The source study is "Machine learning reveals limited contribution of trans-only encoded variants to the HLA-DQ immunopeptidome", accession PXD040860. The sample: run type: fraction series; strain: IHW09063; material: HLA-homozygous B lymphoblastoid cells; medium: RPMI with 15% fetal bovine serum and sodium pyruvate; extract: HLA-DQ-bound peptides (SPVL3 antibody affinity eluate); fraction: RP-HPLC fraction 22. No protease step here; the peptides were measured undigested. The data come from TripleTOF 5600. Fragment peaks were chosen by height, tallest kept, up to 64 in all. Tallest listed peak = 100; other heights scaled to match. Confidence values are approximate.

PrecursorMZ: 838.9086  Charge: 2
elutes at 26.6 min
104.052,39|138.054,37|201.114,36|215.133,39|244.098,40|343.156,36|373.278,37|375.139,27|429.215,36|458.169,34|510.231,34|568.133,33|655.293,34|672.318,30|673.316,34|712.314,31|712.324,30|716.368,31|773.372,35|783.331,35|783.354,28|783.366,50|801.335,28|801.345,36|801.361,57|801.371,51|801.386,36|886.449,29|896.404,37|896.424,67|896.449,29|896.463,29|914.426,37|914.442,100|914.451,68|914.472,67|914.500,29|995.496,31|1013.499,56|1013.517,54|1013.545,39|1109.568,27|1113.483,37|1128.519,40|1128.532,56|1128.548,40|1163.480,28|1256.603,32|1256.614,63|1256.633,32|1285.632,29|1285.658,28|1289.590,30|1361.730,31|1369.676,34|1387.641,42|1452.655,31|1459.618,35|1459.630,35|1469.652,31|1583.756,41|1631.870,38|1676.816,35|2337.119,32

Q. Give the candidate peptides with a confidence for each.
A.
- EAATHYGAIVDQMTLG | near certain

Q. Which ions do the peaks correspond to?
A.
mz,ion
104.05,imm. M
343.16,internal-VDQ
375.14,internal-DQM
510.23,b5
655.29,b6-H2O
673.32,b6
712.31,b7-H2O
783.33,b8-H2O
801.35,b8
801.39,b15 2+
886.45,a9
896.42,b9-H2O
914.44,b9
995.50,b10-H2O
1013.50,b10
1128.53,b11
1256.60,b12
1387.64,b13
1583.76,b15-H2O
1676.82,parent

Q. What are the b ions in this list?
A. b5, b6, b8, b9, b10, b11, b12, b13 and b15.